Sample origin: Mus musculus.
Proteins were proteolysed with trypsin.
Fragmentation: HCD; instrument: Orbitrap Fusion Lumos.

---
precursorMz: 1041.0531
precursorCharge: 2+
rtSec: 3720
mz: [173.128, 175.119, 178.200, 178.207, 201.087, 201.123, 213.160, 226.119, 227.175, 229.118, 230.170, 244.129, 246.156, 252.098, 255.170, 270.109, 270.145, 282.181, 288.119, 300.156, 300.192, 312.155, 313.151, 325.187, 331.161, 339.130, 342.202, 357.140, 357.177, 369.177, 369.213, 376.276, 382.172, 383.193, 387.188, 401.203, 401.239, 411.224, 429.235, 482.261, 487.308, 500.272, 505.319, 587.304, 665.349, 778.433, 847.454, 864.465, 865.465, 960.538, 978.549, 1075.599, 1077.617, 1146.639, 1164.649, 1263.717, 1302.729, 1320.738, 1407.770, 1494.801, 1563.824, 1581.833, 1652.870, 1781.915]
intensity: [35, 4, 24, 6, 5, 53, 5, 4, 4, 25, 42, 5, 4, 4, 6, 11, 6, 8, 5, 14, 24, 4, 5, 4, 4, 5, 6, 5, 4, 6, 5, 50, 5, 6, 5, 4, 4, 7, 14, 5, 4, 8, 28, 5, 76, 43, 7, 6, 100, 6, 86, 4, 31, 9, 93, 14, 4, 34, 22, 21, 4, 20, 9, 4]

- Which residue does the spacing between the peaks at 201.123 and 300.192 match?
  Peak-to-peak difference 99.069; matches valine (V), residue mass 99.068.

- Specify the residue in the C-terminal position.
  Lysine, i.e. K.

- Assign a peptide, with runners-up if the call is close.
  1) SLVEASSSGVSVLSLC(+57.02)EK(+229.16), probability 99%

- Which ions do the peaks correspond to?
  173.128,a(2)
201.087,internal-EA
201.123,b(2)
213.160,internal-LV
226.119,internal-SGV-18
229.118,internal-VE
230.170,tag ion
244.129,internal-SGV
270.109,internal-EAS-18
282.181,b(3)-18
288.119,internal-EAS
300.156,internal-VEA
300.192,b(3)
331.161,internal-SSGV
342.202,internal-LVE
376.276,y(1)
387.188,internal-VEAS
401.239,a(4)
411.224,b(4)-18
429.235,b(4)
482.261,b(5)-18
487.308,y(2)-18
500.272,b(5)
505.319,y(2)
587.304,b(6)
665.349,y(3)
778.433,y(4)
847.454,y(5)-18
865.465,y(5)
960.538,y(6)-18
978.549,y(6)
1077.617,y(7)
1146.639,y(8)-18
1164.649,y(8)
1263.717,y(9)
1302.729,y(10)-18
1320.738,y(10)
1407.770,y(11)
1494.801,y(12)
1563.824,y(13)-18
1581.833,y(13)
1652.870,y(14)
1781.915,y(15)

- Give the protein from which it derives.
  Proliferation-associated protein 2G4 (Pa2g4, P50580), residues 34 to 51.

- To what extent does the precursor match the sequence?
  Since the calculated m/z is 1041.0535, the error works out to -0.4 ppm.

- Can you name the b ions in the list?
  b2, b3, b4, b5 and b6.